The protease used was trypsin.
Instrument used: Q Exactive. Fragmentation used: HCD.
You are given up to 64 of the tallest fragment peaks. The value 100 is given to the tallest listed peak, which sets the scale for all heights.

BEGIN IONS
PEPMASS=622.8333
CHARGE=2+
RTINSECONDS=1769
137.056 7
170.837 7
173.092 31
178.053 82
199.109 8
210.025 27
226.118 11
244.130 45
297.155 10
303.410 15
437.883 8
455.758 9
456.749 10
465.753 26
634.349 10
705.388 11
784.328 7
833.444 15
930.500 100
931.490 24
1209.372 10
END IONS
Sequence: TAAAPGAATSTVAR, high, 90%
Elemental formula: C51H89N17O19
Monoisotopic mass: 1243.6521 Da
Mass error: -0.0 ppm
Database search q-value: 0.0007
Observed mass: 1243.652 Da
Fragment matches: 173.092 [b2], 226.118 [b3-H2O], 244.130 [b3], 297.155 [b4-H2O], 456.749 [y10-H2O++], 465.753 [y10++], 634.349 [y6], 705.388 [y7], 833.444 [y9], 930.500 [y10]